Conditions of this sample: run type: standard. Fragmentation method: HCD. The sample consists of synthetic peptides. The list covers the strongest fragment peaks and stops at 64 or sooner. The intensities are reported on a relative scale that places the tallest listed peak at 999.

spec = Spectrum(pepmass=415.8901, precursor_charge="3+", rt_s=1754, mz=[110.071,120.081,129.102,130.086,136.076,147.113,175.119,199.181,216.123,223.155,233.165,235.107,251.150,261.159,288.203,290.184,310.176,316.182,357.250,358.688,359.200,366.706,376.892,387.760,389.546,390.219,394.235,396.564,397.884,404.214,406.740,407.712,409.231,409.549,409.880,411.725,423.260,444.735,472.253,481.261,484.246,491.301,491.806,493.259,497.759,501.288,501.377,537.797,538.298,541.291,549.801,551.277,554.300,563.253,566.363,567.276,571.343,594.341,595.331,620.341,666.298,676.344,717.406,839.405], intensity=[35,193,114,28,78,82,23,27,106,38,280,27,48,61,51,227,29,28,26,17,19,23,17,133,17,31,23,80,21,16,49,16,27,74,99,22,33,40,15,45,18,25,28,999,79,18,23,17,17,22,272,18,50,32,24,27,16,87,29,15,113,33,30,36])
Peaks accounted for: 120.081 is imm(F) | 129.102 is y1-H2O | 130.086 is y1-NH3 | 136.076 is imm(Y) | 147.113 is y1 | 233.165 is a2 | 261.159 is b2 | 310.176 is y2 | 411.725 is y6 2+ | 423.260 is y3 | 493.259 is y7 2+ | 541.291 is y8-NH3 2+ | 549.801 is y8 2+ | 563.253 is internal YRQD
Candidates:
1) FIYRQDLYK 98%
Intensity explained: 52%; Neutral mass: 1244.648 Da; Order not fixed by the main ion series: R4-D6